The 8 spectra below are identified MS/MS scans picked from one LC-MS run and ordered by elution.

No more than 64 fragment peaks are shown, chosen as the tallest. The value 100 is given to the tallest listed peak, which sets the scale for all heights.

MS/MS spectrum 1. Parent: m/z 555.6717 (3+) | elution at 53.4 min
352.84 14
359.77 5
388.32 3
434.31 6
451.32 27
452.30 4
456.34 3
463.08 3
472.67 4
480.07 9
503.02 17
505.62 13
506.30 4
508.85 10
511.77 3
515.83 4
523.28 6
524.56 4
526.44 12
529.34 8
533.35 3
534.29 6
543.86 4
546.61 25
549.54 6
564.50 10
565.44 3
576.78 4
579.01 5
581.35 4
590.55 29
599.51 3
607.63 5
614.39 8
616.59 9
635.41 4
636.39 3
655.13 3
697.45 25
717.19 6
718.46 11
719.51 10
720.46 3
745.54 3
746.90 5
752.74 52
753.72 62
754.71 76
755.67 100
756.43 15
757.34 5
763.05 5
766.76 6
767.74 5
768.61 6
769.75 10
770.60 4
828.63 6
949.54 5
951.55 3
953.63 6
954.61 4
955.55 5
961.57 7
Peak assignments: y3^2 = 352.84, b1 = 434.31, b2 = 533.35, y7^2 = 616.59, b6^2 = 697.45, b5 = 961.57
Matches:
  [TMTpro]-EVWLEK[TMTpro]PR, high

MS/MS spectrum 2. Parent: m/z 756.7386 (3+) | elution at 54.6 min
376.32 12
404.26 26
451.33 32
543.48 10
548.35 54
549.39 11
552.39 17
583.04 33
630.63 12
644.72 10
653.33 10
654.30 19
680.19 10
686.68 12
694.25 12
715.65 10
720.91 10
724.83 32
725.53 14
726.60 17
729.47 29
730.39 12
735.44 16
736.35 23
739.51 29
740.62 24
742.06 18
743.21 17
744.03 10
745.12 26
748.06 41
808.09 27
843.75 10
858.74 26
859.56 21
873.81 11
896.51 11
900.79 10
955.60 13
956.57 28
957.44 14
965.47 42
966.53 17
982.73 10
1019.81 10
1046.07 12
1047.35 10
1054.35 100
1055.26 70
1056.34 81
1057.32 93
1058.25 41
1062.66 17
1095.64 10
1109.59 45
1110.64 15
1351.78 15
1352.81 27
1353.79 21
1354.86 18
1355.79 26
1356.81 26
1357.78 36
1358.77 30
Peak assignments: b4^2 = 543.48, y4 = 583.04, b6^2 = 630.63, y5 = 654.30, y12^2 or b7^2 = 686.68, b9^2 = 808.09, b10^2 = 843.75, y7 = 896.51, a3 = 956.57
Matches:
  [TMTpro]-K[TMTpro]C[Carbamidomethyl]STSSLLEAC[Carbamidomethyl]TFR, very high

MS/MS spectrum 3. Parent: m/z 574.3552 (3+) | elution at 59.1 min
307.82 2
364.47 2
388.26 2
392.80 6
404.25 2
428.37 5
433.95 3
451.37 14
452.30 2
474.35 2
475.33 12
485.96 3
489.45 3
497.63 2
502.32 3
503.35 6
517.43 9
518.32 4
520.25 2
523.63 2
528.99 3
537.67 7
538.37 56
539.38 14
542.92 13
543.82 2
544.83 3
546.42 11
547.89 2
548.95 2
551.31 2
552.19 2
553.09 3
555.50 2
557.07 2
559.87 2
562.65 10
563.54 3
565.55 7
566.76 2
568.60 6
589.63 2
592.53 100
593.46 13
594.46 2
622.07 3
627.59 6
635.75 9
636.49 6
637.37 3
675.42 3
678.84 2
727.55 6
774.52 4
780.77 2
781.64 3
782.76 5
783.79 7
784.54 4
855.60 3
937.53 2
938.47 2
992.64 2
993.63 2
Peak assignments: b5^2 = 428.37, y5^2 = 433.95, y1 = 451.37, y1 M+1 = 452.30, b6^2 = 485.96, b2 = 517.43, b2 M+1 = 518.32, y2 = 538.37, y2 M+1 = 539.38, b7^2 = 542.92, b8^2 = 592.53, b9^2 = 635.75, b4 = 727.55, b5 = 855.60
Matches:
  [TMTpro]-VLPIQDNVSK[TMTpro], very high

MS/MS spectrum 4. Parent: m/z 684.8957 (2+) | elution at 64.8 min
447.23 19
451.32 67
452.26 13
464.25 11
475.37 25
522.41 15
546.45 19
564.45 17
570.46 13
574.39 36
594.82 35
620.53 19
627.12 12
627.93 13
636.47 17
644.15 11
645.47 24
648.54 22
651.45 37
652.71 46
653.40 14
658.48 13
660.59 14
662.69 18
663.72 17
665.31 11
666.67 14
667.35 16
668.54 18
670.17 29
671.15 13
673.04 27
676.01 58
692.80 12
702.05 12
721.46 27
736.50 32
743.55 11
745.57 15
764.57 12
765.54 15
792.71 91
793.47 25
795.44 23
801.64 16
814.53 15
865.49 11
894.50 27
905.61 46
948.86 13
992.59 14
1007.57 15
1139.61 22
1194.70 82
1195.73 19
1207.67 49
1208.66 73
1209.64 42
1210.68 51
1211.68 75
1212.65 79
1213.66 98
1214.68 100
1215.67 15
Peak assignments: y4-NH3 or a2 = 447.23, y4 = 464.25, b2 = 475.37, a3 = 546.45, b3 = 574.39, p-H2O^2 = 676.01, b4 = 721.46, a5 = 764.57, y7 = 795.44, y8 = 894.50, b6 = 905.61, b7 = 992.59, y9 = 1007.57, b9 = 1194.70, b9 M+1 = 1195.73
Matches:
  [TMTpro]-GLVFAISSDR, very high

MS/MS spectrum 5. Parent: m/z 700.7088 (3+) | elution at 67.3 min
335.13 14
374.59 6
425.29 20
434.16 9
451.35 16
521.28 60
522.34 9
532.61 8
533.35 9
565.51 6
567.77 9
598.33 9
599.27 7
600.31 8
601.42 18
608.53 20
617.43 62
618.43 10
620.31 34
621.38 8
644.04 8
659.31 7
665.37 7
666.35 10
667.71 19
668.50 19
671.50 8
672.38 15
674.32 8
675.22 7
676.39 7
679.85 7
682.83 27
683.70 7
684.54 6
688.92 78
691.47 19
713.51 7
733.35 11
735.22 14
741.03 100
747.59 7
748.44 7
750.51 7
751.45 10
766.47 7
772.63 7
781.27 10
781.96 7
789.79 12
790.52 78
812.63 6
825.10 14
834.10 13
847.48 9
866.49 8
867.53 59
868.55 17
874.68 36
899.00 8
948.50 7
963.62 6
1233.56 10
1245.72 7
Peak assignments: y2 = 335.13, y3 = 434.16, y4 = 521.28, y4 M+1 = 522.34, b7^2 = 533.35, b8-H2O^2 = 567.77, y11-H2O^2 = 608.53, y11^2 = 617.43, y5 = 620.31, y5 M+1 = 621.38, y12^2 = 667.71, y6 = 733.35, b11^2 = 741.03, b4 = 766.47, b12^2 = 790.52, b13-H2O^2 = 825.10, b13^2 = 834.10, y7 = 847.48, b5 = 867.53, b5 M+1 = 868.55, b14-H2O^2 = 874.68, y8 = 948.50, b15^2 = 963.62, y11 = 1233.56
Matches:
  [TMTpro]-LNFSTPTSTNIVSVC[Carbamidomethyl]R, very high

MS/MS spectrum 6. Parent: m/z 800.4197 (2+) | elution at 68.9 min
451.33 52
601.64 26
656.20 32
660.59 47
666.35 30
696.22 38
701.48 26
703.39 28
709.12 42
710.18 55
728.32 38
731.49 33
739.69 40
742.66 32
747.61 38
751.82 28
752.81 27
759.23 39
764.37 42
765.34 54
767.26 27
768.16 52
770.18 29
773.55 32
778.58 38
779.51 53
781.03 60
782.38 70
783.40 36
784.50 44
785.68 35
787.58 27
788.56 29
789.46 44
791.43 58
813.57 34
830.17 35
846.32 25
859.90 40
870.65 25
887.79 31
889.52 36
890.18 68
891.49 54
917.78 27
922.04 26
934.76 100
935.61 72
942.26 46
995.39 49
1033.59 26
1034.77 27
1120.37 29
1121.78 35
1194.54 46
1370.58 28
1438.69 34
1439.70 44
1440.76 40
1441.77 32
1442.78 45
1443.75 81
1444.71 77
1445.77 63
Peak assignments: y5 = 666.35, b5 = 787.58, p-H2O^2 = 791.43, y6 = 813.57, b7 = 1033.59, y10 = 1194.54
Matches:
  [TMTpro]-TGPLNFVTC[Carbamidomethyl]MR, high

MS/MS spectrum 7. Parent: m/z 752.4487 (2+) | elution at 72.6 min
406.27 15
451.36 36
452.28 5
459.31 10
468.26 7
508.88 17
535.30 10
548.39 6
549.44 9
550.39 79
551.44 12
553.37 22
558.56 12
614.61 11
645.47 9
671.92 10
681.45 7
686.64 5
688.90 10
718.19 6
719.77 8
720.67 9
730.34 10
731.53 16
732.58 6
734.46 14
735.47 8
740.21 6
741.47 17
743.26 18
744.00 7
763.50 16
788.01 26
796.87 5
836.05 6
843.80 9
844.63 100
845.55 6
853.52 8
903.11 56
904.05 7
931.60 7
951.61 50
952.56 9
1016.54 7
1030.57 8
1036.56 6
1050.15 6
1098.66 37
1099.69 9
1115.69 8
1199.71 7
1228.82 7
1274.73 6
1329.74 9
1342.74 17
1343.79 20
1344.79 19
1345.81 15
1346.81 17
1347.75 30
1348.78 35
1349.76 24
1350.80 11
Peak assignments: b1 = 406.27, b2-H2O = 535.30, b2 = 553.37, y7 = 741.47, b4 = 763.50, b6 = 931.60, y9 = 951.61, y9 M+1 = 952.56, b7 = 1030.57, y10 = 1098.66, y10 M+1 = 1099.69, b10 = 1329.74
Matches:
  [TMTpro]-TFPLPAVGLER, very high

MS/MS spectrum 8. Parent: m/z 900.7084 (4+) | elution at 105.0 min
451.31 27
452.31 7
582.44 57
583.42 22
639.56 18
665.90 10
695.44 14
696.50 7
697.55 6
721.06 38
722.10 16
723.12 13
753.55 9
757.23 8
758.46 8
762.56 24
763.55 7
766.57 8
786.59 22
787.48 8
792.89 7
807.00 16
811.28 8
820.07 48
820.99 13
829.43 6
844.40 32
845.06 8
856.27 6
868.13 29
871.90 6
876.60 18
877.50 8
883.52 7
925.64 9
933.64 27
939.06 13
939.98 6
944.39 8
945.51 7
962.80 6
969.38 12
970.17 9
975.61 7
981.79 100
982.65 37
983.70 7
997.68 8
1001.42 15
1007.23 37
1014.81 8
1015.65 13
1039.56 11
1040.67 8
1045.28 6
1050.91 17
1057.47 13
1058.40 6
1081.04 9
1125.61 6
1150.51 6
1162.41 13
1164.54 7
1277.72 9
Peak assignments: y1 = 451.31, y1 M+1 = 452.31, y2 = 582.44, y2 M+1 = 583.42, b10^2 = 639.56, y3 = 695.44, y3 M+1 = 696.50, b11^2 = 721.06, y11^2 = 762.56, y4 = 766.57, b12^2 = 786.59, y12^2 = 820.07, b6 = 829.43, b13^2 = 868.13, y13^2 = 876.60, y14^2 = 933.64, b7 = 944.39, b15^2 = 981.79, b8 = 1001.42, y17^2 = 1162.41, b9 = 1164.54, b10 = 1277.72
Matches:
  [TMTpro]-LLVGAADGYLYMYNLDPQEGGEC[Carbamidomethyl]ALMK[TMTpro], very high

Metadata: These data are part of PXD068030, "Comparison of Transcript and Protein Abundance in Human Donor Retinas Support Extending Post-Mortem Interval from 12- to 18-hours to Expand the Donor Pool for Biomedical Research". Sample source (organism): Homo sapiens. The study tested whether extending the post-mortem interval from 12 to 18 hours changes transcript and protein abundance in human donor retinas. Paired eyes from 7 donors were used: the right eye retina was preserved at 12 hours and the left eye at 18 hours. Proteins were measured by TMTpro 16-plex quantitative proteomics, with all samples in one multiplex split into high-pH fractions. Retina punches were lysed in SDS/TEAB by bead beating and sonication, then S-Trap trypsin digested and TMTpro 16-plex labelled. The mixture was split into 20 online high-pH fractions, then run on low-pH 140-min RP LC on an Orbitrap Eclipse with SPS-MS3. The proteins had been digested by trypsin. Tandem mass spectra were obtained on Orbitrap Eclipse by means of CID fragmentation. Low-resolution MS/MS; allow 0.5 m/z on fragment masses.